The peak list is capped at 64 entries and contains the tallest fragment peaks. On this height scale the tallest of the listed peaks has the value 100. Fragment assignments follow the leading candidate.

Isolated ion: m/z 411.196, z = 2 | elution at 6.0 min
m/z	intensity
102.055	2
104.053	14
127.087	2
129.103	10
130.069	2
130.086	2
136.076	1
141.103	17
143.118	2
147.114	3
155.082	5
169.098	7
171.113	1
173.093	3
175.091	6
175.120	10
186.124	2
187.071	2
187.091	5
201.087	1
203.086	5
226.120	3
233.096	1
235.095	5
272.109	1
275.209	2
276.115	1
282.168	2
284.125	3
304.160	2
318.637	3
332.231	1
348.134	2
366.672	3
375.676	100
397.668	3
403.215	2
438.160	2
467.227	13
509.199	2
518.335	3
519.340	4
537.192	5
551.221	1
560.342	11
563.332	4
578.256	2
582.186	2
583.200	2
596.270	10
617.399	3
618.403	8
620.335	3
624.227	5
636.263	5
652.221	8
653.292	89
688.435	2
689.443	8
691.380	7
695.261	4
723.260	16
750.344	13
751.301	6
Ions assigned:
y1 +R	175.120
y2 +E	304.160
y3 +Y	467.227
y4 +E	596.270
y5 +G	653.292
y6 +P	750.344
y6++	375.676
b2 +AP	169.098
b3 +G	226.120
y4-H2O	578.256
y5-NH3	636.263
y5-NH3++	318.637
y6-H2O++	366.672
a2	141.103
internal PG-CO	127.087
internal PG	155.082
internal GE	187.071
internal PGE	284.125
imm(E)	102.055
imm(Y)	136.076
Shortlist:
1. APGEYER (99%)
Modified residues: none | Molecular formula: C35H52N10O13 | Calculated monoisotopic mass: 820.3715 Da | Backbone bonds with an ion: 6 of 6 | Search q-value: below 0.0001 | Organism: Acididesulfobacillus acetoxydans | Measured neutral mass: 820.377 Da
Further peaks fit a co-eluting peptide: MAVSVGKK/2 at m/z 410.24, with y1 147.114, b2 203.086, y2 275.209, y3 332.231, y5 518.335, y6 617.399, y7 688.435

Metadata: The sample was sourced from Acididesulfobacillus acetoxydans. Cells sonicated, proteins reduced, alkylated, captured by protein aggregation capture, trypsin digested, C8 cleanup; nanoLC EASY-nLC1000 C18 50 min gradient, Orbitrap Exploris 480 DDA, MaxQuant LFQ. The sample: strain: DSM 29876; material: cells; medium: anoxic basal medium with glycerol and yeast extract; time: mid-exponential phase; treatment: nitrate as electron acceptor (20 mM nitrate). Proteins were cut into peptides with trypsin. Instrument and fragmentation method: Orbitrap Exploris 480, HCD.